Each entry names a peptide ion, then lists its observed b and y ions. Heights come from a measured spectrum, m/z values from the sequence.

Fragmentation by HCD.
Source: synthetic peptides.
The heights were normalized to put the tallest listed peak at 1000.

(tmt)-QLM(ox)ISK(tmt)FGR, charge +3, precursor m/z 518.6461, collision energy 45
120.081 -> I=240 (imm F)
175.119 -> I=450 (y1)
232.140 -> I=90 (y2)
358.229 -> I=1000 (b1)
368.737 -> I=170 (y4(2+))
379.209 -> I=120 (y3)
412.253 -> I=80 (y5(2+))
468.795 -> I=130 (y6(2+))
471.313 -> I=650 (b2)
618.348 -> I=70 (b3)
690.410 -> I=10 (b8(2+))
736.467 -> I=60 (y4)
818.464 -> I=10 (b5)
823.499 -> I=130 (y5)
936.583 -> I=90 (y6)

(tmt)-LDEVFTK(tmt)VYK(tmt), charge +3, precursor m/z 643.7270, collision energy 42
343.254 -> I=510 (b1)
376.276 -> I=1000 (y1)
458.281 -> I=910 (b2)
498.336 -> I=120 (y4(2+))
539.339 -> I=710 (y2)
548.860 -> I=170 (y5(2+))
587.324 -> I=700 (b3)
622.394 -> I=230 (y6(2+))
638.407 -> I=520 (y3)
646.387 -> I=300 (b7(2+))
671.929 -> I=130 (y7(2+))
686.392 -> I=570 (b4)
695.921 -> I=160 (b8(2+))
736.450 -> I=180 (y8(2+))
793.963 -> I=210 (y9(2+))
833.461 -> I=270 (b5)
934.508 -> I=140 (b6)
995.665 -> I=70 (y4)
1096.713 -> I=80 (y5)
1243.781 -> I=90 (y6)

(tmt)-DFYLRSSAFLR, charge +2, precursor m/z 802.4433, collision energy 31
175.119 -> I=328 (y1)
288.203 -> I=16 (y2)
345.197 -> I=98 (b1)
492.266 -> I=33 (b2)
556.814 -> I=16 (y9(2+))
585.311 -> I=16 (b8(2+))
630.348 -> I=1000 (y10(2+))
655.329 -> I=33 (b3)
658.845 -> I=33 (b9(2+))
680.373 -> I=66 (y6)
715.388 -> I=82 (b10(2+))
768.413 -> I=49 (b4)
924.514 -> I=33 (b5)
1259.690 -> I=33 (y10)
1316.684 -> I=33 (b9)
1429.768 -> I=148 (b10)

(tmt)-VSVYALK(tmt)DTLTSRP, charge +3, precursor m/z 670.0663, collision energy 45
116.071 -> I=310 (y1)
272.172 -> I=80 (y2)
329.239 -> I=670 (b1)
359.204 -> I=190 (y3)
416.271 -> I=660 (b2)
460.251 -> I=160 (y4)
515.339 -> I=660 (b3)
573.336 -> I=110 (y5)
610.394 -> I=190 (b7(2+))
665.898 -> I=70 (y10(2+))
667.908 -> I=550 (b8(2+))
674.383 -> I=1000 (y6)
678.402 -> I=570 (b4)
718.432 -> I=200 (b9(2+))
749.440 -> I=500 (b5)
789.410 -> I=160 (y7)
796.964 -> I=60 (y12(2+))
840.480 -> I=90 (y13(2+))
862.524 -> I=220 (b6)
1146.668 -> I=70 (y8)
1330.789 -> I=70 (y10)